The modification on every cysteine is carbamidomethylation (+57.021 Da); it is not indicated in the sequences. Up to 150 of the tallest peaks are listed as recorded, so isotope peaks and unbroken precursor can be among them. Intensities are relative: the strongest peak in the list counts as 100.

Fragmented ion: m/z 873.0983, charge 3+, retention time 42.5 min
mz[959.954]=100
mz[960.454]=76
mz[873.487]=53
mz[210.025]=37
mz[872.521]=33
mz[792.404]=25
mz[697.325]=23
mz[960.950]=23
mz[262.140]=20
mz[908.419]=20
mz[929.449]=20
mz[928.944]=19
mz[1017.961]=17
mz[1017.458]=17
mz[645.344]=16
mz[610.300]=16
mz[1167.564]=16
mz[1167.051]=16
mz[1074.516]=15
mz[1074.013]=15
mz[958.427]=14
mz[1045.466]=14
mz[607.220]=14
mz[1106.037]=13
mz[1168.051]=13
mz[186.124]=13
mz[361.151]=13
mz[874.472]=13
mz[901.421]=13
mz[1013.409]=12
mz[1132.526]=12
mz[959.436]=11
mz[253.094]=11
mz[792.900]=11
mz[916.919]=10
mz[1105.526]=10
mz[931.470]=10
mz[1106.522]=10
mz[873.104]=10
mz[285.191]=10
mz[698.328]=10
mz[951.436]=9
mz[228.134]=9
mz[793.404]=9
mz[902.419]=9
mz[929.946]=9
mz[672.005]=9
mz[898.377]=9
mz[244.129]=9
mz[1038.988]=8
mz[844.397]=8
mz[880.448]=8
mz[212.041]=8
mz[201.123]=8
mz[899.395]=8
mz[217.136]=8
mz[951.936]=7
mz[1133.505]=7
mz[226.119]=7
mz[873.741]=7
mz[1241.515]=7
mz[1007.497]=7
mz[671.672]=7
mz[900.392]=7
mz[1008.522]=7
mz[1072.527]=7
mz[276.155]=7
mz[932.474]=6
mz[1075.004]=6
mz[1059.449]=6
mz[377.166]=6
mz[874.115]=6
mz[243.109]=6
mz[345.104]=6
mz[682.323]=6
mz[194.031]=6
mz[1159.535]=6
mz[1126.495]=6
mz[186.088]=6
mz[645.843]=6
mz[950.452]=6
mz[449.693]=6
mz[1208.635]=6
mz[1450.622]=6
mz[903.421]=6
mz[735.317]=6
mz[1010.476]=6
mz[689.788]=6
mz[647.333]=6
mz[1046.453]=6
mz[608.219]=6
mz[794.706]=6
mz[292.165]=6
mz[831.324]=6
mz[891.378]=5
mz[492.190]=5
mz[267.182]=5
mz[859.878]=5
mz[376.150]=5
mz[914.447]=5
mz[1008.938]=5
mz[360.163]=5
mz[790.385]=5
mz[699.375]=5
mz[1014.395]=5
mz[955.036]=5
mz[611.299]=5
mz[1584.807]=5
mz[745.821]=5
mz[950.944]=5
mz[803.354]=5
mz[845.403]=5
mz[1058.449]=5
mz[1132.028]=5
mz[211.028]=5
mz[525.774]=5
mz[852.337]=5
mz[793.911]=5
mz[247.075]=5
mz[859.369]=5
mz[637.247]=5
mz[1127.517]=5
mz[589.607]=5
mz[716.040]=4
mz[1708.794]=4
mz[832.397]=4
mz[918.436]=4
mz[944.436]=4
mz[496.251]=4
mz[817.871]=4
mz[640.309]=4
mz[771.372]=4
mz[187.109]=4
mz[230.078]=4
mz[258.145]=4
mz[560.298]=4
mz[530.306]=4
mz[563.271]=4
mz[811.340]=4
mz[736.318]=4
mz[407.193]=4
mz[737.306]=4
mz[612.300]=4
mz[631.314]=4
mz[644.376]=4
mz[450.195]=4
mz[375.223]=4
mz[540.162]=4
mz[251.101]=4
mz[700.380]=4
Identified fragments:
186.124	b2
267.182	b3-H2O
285.191	b3
530.306	y4
645.344	y11 2+
645.843	y11 2+ iso1
699.375	b6
700.380	b6 iso1
951.436	y17-NH3 2+
951.936	y17-NH3 2+ iso1
959.954	y17 2+
960.454	y17 2+ iso1
960.950	y17 2+ iso2
1017.458	y18 2+
1017.961	y18 2+ iso1
1072.527	y9-NH3
1074.013	y19 2+
1074.516	y19 2+ iso1
1167.051	y20 2+
Assignment: GKVWLDPNESSDISMANSRQNIR (prob. 0.90)
Modifications: none
Elemental formula: C109H177N35O38S
Calculated monoisotopic mass: 2616.2714 Da
Measured neutral mass: 2616.273 Da

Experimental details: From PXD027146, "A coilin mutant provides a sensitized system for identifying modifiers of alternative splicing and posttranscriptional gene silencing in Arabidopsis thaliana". This one is from Arabidopsis thaliana. Recorded for this sample: strain: Col-0; material: seedlings; time: 2 weeks old. The protease here was trypsin. Instrument used: Q Exactive. Fragmentation used: HCD.